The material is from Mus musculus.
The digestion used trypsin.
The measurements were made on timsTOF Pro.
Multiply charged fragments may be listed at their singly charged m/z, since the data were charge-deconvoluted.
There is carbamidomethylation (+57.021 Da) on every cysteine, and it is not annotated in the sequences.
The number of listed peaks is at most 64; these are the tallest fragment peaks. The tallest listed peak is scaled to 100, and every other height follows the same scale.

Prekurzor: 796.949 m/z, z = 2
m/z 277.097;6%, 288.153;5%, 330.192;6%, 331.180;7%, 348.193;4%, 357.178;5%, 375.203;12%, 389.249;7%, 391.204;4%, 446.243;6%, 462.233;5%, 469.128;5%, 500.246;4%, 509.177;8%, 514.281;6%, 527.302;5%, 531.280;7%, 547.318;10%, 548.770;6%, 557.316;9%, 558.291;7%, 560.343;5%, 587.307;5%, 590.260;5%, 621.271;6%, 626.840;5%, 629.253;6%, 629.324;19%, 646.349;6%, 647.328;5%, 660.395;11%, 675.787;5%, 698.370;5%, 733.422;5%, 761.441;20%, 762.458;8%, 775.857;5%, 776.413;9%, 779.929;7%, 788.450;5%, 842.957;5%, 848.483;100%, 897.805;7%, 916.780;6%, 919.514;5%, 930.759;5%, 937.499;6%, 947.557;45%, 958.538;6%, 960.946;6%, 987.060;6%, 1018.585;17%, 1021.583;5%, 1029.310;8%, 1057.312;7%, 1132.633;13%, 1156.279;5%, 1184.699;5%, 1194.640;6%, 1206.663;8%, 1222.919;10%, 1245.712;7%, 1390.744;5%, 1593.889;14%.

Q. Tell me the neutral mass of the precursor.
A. 1591.883 Da = 2 × (m/z − 1.00728).

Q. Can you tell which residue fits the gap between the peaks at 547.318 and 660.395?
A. gap=113.077; residue=leucine or isoleucine (L/I); residue mass=113.084

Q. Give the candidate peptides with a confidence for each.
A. LSFLNAVSTLSSVVR
Confidence in the match: 99%

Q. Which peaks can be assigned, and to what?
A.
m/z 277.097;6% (?), 288.153;5% (internal VST), 330.192;6% (?), 331.180;7% (?), 348.193;4% (b3), 357.178;5% (?), 375.203;12% (internal FLN), 389.249;7% (?), 391.204;4% (?), 446.243;6% (?), 462.233;5% (internal SFLN), 469.128;5% (?), 500.246;4% (?), 509.177;8% (?), 514.281;6% (?), 527.302;5% (?), 531.280;7% (?), 547.318;10% (y5), 548.770;6% (?), 557.316;9% (b5-H2O), 558.291;7% (b5-NH3), 560.343;5% (?), 587.307;5% (?), 590.260;5% (?), 621.271;6% (?), 626.840;5% (?), 629.253;6% (?), 629.324;19% (b6-NH3), 646.349;6% (b6), 647.328;5% (?), 660.395;11% (y6), 675.787;5% (?), 698.370;5% (?), 733.422;5% (?), 761.441;20% (y7), 762.458;8% (?), 775.857;5% (?), 776.413;9% (?), 779.929;7% (?), 788.450;5% (prec-NH3^2+), 842.957;5% (?), 848.483;100% (y8), 897.805;7% (?), 916.780;6% (?), 919.514;5% (?), 930.759;5% (?), 937.499;6% (?), 947.557;45% (y9), 958.538;6% (?), 960.946;6% (?), 987.060;6% (?), 1018.585;17% (y10), 1021.583;5% (?), 1029.310;8% (?), 1057.312;7% (?), 1132.633;13% (y11), 1156.279;5% (?), 1184.699;5% (?), 1194.640;6% (?), 1206.663;8% (?), 1222.919;10% (?), 1245.712;7% (y12), 1390.744;5% (?), 1593.889;14% (?).

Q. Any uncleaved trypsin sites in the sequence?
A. The peptide contains none.

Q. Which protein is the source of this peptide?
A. Maestro heat-like repeat family member 3 (Mroh3, A0A1D5RM54), residues 57 to 71.